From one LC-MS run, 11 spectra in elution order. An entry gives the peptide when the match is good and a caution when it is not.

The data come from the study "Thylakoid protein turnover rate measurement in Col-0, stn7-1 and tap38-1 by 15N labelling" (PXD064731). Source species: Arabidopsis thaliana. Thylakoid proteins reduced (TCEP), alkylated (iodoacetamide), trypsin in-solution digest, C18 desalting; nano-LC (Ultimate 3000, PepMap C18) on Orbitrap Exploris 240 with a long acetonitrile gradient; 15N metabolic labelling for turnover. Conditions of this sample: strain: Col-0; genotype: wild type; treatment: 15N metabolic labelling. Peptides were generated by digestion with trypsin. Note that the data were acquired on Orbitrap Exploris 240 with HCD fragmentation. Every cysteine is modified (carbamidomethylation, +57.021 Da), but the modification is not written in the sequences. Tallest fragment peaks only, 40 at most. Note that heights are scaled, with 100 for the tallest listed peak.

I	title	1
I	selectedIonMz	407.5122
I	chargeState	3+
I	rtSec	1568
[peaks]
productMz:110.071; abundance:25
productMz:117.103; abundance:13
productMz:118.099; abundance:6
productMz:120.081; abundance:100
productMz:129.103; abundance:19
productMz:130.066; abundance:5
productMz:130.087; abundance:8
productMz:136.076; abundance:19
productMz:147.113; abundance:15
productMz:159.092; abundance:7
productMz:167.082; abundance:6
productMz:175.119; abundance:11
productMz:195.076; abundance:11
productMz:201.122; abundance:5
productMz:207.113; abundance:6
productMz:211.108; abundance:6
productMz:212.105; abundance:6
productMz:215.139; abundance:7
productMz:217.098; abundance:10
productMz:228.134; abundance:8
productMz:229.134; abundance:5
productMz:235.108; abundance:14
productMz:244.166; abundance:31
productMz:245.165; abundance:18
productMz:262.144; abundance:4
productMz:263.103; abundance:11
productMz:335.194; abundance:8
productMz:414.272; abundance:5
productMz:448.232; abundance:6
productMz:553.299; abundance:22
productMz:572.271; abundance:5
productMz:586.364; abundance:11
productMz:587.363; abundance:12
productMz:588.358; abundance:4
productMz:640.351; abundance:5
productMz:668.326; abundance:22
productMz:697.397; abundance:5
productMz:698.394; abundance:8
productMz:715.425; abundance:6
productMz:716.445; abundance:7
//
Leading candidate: EMLDHM(+15.99)SWR
ID confidence: medium, 70%
Alternative assignments: EM(+15.99)LDHMSWR - very low, 15%
Too few site-determining ions to place the modification firmly.
Assigned peaks, assuming the first: 110.07 [imm(H)]; 668.33 [y5-CH4SO]; 175.12 [y1]; 159.09 [imm(W)]; 448.23 [y3]

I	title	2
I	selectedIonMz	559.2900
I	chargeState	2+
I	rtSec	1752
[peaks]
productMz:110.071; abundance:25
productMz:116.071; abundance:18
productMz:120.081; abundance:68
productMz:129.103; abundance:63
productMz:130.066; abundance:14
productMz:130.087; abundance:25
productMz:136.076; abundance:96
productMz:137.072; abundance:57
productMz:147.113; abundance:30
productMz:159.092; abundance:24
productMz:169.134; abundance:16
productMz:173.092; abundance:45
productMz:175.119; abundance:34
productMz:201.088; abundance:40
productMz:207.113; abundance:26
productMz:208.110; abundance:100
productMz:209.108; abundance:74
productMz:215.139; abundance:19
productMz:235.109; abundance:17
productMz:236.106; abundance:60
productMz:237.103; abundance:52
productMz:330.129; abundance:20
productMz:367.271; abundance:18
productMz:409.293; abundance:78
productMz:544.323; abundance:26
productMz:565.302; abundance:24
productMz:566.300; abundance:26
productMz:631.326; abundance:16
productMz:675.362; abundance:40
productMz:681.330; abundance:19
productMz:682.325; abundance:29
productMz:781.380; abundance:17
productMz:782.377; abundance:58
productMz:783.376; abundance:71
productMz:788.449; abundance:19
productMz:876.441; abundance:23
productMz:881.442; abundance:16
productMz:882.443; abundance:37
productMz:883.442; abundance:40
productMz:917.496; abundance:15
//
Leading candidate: AEEIMGQAIR
ID confidence: high, 99%
Alternative assignments: none
Modifications: none
Theoretical neutral mass: 1116.5597 Da
Precursor mass error: +5.1 ppm
Share of listed intensity explained: 16%
Backbone bonds with an ion: 5 of 9
Protein match: Probable voltage-gated potassium channel subunit beta (KAB1, O23016)
Taxon: Arabidopsis thaliana
Stretches of unproven order: A1-E2, G6-I9
Assigned peaks: 173.09 [a2]; 675.36 [y6]; 201.09 [b2]; 175.12 [y1]; 544.32 [y5]; 330.13 [b3]; 788.45 [y7]; 917.50 [y8]

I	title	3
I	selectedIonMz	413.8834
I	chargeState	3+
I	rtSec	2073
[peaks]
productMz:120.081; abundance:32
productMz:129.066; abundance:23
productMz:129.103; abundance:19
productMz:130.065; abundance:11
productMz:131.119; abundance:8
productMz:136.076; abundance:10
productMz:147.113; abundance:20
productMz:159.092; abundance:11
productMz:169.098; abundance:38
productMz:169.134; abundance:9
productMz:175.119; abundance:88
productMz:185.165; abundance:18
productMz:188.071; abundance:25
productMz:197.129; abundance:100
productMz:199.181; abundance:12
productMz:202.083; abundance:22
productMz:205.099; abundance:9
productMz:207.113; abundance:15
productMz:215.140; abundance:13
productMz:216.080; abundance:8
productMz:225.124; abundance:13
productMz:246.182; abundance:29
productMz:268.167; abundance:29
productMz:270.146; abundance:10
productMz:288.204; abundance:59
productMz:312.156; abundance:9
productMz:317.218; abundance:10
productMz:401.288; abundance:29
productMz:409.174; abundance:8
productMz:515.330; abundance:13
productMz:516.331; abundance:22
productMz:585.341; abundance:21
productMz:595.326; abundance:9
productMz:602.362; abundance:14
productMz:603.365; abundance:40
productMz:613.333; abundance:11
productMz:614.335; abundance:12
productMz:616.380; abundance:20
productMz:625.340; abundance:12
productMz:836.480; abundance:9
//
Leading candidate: LCMPVVDHIR
ID confidence: low, 60%
Alternative assignments: none
Assigned peaks: 175.12 [y1]; 288.20 [y2]

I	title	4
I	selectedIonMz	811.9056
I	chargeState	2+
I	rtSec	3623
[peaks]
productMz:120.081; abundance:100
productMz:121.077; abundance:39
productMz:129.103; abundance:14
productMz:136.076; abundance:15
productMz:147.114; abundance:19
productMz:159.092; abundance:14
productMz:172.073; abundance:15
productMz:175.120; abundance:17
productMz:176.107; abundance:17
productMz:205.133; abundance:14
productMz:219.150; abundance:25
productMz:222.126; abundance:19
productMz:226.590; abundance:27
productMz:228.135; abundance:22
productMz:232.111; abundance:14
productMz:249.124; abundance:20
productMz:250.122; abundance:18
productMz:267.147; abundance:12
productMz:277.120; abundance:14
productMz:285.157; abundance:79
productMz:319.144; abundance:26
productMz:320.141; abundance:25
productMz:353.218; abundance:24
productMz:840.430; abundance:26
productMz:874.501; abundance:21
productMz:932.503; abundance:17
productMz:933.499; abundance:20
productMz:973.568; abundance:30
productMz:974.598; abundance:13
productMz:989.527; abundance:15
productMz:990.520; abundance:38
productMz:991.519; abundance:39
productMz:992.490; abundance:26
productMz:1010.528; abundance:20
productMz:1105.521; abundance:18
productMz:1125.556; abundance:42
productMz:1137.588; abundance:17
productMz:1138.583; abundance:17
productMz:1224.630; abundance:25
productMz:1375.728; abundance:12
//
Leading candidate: EFLQLLEDEETEK
ID confidence: fairly high, 90%
Alternative assignments: none
Modifications: none
Theoretical neutral mass: 1621.7723 Da
Precursor mass error: +15.0 ppm
Share of listed intensity explained: 19%
Backbone bonds with an ion: 3 of 12
Stretches of unproven order: E1-F2, L3-Q4, L5-E12
Assigned peaks: 120.08 [imm(F)]; 249.12 [a2]; 147.11 [y1]; 1105.52 [y9]; 277.12 [b2]; 129.10 [y1-H2O]

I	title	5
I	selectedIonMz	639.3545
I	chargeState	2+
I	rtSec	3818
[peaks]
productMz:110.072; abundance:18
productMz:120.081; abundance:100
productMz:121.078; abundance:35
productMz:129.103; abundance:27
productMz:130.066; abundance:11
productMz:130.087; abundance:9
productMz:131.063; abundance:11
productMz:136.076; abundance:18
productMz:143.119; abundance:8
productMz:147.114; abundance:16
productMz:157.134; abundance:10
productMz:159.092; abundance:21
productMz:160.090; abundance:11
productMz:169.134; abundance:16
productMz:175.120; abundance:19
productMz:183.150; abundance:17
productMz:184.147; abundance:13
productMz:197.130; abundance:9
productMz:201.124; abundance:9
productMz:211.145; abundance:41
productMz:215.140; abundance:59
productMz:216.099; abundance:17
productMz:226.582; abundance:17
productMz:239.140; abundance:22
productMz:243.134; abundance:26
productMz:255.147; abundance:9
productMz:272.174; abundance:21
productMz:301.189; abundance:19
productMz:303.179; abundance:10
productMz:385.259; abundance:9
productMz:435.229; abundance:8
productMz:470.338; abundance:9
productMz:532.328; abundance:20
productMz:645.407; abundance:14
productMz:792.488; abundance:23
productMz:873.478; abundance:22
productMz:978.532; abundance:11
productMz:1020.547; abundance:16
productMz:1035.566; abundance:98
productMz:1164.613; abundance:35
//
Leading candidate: IEGGEFLFLPR
ID confidence: high, 99%
Alternative assignments: none
Modifications: none
Theoretical neutral mass: 1276.6816 Da
Precursor mass error: +10.1 ppm
Share of listed intensity explained: 57%
Backbone bonds with an ion: 9 of 10
Stretches of unproven order: G4-E5
Assigned peaks: 120.08 [imm(F)]; 1035.57 [y9]; 215.14 [a2]; 211.15 [LP internal]; 1164.61 [y10]; 243.13 [b2]; 792.49 [y6]; 272.17 [y2]; 532.33 [y4]; 175.12 [y1]; 183.15 [LP-CO internal]; 645.41 [y5]; 978.53 [y8]; 385.26 [y3]; 255.15 [y2-NH3]

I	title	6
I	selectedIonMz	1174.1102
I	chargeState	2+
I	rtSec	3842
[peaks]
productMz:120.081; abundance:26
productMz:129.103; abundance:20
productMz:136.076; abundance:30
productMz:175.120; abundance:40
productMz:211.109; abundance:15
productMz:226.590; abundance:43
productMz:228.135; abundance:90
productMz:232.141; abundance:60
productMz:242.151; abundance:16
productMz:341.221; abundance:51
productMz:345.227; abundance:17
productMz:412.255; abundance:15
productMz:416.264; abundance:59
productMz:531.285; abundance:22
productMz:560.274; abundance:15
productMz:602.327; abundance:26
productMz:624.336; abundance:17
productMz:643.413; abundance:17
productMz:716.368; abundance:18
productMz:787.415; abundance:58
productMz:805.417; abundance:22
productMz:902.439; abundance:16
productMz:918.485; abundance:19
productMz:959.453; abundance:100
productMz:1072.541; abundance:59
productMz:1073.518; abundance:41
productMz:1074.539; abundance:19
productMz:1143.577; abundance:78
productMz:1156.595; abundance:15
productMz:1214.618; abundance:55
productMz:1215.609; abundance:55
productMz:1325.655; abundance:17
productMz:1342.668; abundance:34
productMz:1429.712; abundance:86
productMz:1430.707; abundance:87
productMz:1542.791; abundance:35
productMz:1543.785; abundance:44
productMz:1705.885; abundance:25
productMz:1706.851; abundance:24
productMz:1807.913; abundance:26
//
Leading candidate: VQLAETYLSQAALGDANADAIGR
ID confidence: high, 99%
Alternative assignments: none
Modifications: none
Theoretical neutral mass: 2346.1816 Da
Precursor mass error: +10.3 ppm
Share of listed intensity explained: 78%
Backbone bonds with an ion: 19 of 22
Stretches of unproven order: V1-Q2, E5-Y7
Assigned peaks: 959.45 [y10]; 228.14 [b2]; 1430.71 [y15+i]; 1429.71 [y15]; 1143.58 [y12]; 232.14 [y2]; 416.26 [y4]; 1072.54 [y11]; 787.42 [y8]; 1214.62 [y13]; 341.22 [b3]; 1543.79 [b15-NH3]; 175.12 [y1]; 1542.79 [y16]; 1342.67 [y14]; 136.08 [imm(Y)]; 602.33 [y6]; 531.29 [y5]; 805.42 [b7]; 918.49 [b8]; 716.37 [y7]; 1325.66 [y14-NH3]; 345.23 [y3]; 624.34 [b6-H2O]; 902.44 [y9]; 242.15 [QL internal]; 412.26 [b4]; 211.11 [b2-NH3]

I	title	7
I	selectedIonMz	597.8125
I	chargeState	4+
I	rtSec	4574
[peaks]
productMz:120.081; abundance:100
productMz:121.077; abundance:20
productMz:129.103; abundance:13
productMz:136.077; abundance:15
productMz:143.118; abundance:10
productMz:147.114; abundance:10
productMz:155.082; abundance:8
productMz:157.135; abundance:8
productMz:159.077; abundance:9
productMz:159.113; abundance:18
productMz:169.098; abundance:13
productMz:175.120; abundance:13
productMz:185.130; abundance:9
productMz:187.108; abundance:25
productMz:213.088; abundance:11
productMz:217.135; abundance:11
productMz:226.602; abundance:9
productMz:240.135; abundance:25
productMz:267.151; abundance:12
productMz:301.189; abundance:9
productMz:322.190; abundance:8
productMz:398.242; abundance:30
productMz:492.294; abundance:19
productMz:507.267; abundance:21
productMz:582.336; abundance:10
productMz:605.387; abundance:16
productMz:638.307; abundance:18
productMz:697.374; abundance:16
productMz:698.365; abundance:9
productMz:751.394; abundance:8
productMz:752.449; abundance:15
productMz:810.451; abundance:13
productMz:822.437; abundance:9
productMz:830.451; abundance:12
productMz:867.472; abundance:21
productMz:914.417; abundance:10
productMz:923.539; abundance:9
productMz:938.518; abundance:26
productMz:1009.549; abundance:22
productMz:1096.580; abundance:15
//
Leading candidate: EKDVTPDEVFFSALIDVAGHAK
ID confidence: fairly high, 90%
Alternative assignments: none
Modifications: none
Theoretical neutral mass: 2387.2009 Da
Precursor mass error: +8.4 ppm
Share of listed intensity explained: 31%
Backbone bonds with an ion: 6 of 21
Stretches of unproven order: E1-E8, V9-A13, V17-A21
Assigned peaks: 120.08 [imm(F)]; 240.14 [b2-H2O]; 697.37 [y7]; 810.45 [y8]; 129.10 [y1-H2O]; 582.34 [y6]; 914.42 [b8]; 147.11 [y1]; 923.54 [y9]
Likely interfering peptide: VSAADFLGIFR/2 at m/z 598.33, with 175.12 [y1]; 187.11 [b2]; 322.19 [y2]; 492.29 [y4]; 752.45 [y6]; 938.52 [y8]; 1009.55 [y9]; 1096.58 [y10]

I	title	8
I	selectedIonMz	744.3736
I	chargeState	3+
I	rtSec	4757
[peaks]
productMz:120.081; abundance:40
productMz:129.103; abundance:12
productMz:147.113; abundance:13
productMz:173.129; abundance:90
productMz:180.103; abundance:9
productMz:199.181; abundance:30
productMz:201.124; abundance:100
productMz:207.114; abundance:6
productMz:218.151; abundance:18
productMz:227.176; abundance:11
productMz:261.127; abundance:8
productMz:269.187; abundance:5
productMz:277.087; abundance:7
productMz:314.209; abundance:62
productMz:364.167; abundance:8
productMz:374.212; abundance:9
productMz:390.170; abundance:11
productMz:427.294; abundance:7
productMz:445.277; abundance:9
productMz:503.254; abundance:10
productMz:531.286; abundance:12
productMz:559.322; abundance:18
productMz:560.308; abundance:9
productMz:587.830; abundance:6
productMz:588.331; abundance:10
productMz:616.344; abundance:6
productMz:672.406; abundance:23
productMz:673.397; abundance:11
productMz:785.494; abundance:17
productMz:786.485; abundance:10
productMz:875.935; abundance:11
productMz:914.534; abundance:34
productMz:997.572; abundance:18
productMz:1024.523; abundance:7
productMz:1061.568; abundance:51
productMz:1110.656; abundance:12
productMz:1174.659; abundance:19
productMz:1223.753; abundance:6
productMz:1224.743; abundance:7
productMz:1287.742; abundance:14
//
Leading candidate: FSFVPDLTHYLYTNNMLR
ID confidence: low, 60%
Alternative assignments: SLIILSSANCFQMGSFNDVK - very low, 5%
Another sequence also explains some of the peaks.
Assigned peaks, assuming the first: 120.08 [imm(F)]; 875.94 [y14²⁺]; 364.17 [b3-H2O]; 1024.52 [y8]; 207.11 [a2]
Likely interfering peptide: TVLIM(+15.99)ELINNIAK/2 at m/z 744.43, with 147.11 [y1]; 201.12 [b2]; 218.15 [y2]; 314.21 [b3]; 427.29 [b4]; 445.28 [y4]; 559.32 [y5]; 672.41 [y6]; 914.53 [y8]; 1061.57 [y9]; 1287.74 [y11]

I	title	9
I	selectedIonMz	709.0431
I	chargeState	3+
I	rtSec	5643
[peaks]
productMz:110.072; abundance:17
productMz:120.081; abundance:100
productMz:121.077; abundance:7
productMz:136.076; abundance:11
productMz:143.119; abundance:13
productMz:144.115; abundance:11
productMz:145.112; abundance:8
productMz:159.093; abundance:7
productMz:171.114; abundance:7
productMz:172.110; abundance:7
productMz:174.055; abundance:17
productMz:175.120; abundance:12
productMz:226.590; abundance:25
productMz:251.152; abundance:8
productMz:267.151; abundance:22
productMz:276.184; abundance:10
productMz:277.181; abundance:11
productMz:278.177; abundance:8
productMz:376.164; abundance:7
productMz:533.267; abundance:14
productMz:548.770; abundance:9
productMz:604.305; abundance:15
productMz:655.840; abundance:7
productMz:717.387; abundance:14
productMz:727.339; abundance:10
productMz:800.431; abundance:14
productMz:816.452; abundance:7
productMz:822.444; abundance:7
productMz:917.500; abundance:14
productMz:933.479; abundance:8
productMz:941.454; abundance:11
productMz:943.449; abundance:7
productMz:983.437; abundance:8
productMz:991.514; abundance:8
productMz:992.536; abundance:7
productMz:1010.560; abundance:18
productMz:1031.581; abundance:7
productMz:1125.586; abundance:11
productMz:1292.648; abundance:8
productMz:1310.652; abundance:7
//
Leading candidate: HLSDPFGNNLLTVIAGTAER
ID confidence: fairly high, 90%
Alternative assignments: none
Modifications: none
Theoretical neutral mass: 2124.0964 Da
Precursor mass error: +5.2 ppm
Share of listed intensity explained: 40%
Backbone bonds with an ion: 7 of 19
Stretches of unproven order: H1-L2, S3-L11, G16-E19
Assigned peaks: 120.08 [imm(F)]; 110.07 [imm(H)]; 604.31 [y6]; 533.27 [y5]; 717.39 [y7]; 917.50 [y9]; 175.12 [y1]; 251.15 [b2]; 1292.65 [b12-NH3]; 816.45 [y8]

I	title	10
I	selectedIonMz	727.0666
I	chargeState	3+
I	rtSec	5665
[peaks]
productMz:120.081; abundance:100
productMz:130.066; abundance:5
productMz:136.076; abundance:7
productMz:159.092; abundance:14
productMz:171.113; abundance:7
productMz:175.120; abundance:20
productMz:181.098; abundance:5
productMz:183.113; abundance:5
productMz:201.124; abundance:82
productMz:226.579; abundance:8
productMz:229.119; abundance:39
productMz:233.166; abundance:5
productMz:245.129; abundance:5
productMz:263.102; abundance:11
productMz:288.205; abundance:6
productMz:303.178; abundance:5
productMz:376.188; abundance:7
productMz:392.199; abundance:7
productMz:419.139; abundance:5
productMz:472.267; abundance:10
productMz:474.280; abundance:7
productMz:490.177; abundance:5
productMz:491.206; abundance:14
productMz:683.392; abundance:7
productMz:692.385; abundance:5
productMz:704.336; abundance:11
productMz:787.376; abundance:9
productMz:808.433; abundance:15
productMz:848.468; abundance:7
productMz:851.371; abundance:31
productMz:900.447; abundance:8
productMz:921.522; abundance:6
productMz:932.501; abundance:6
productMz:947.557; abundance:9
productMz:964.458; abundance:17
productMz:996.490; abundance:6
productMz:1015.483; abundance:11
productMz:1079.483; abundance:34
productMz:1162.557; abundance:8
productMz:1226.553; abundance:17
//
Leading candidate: LGVPFFVPSWQIGSFGAITR
ID confidence: low, 60%
Alternative assignments: none
Assigned peaks: 120.08 [imm(F)]; 175.12 [y1]; 808.43 [y8]; 159.09 [imm(W)]; 171.11 [b2]; 392.20 [PFF internal]; 921.52 [y9]
Likely interfering peptide: DLFDIM(+15.99)DDWLR/2 at m/z 727.84, with 229.12 [b2]; 288.21 [y2]; 376.19 [b3]; 474.28 [y3]; 704.34 [y5]; 851.37 [y6]; 964.46 [y7]; 1079.48 [y8]; 1226.55 [y9]

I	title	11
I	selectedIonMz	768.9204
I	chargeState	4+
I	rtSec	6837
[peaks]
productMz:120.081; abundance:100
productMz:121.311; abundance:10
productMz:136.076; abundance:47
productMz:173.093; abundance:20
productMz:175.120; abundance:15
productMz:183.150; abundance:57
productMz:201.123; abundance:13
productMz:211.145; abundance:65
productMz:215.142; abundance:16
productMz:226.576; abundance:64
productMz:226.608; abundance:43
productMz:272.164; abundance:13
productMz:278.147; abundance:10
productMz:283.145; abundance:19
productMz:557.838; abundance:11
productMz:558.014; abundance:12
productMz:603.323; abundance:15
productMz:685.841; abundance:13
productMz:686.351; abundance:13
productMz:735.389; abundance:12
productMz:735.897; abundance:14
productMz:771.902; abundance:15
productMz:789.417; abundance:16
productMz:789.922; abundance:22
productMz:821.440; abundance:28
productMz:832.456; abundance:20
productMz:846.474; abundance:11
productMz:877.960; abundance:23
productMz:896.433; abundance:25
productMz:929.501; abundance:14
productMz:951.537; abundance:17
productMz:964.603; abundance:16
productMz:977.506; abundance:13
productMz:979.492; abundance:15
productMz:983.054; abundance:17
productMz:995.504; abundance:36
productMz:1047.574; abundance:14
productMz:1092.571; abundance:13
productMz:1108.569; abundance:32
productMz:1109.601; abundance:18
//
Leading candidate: FYSLHTFVLPLLTAVFMLM(+15.99)HFLM(+15.99)IR
ID confidence: fairly high, 90%
Alternative assignments: none
Modifications: oxidation on M19 and oxidation on M23
Theoretical neutral mass: 3071.6203 Da
Precursor mass error: +10.5 ppm
Share of listed intensity explained: 62%
Backbone bonds with an ion: 11 of 24
Protein match: Cytochrome b6 (petB, P56773)
Taxon: Arabidopsis thaliana
Stretches of unproven order: F1-F7, L12-A14, F16-M17, H20-I24
Assigned peaks: 120.08 [imm(F)]; 211.15 [LP internal]; 183.15 [LP-CO internal]; 136.08 [imm(Y)]; 995.50 [b8]; 1108.57 [b9]; 896.43 [b7]; 877.96 [y14²⁺]; 832.46 [y6]; 173.09 [TA internal]; 283.15 [a2]; 215.14 [LT internal]; 175.12 [y1]; 603.32 [b10²⁺]; 979.49 [y7]; 1047.57 [b18²⁺]; 1092.57 [y8]; 977.51 [b8-H2O]; 201.12 [SL internal]; 685.84 [y10²⁺]; 735.39 [y11²⁺]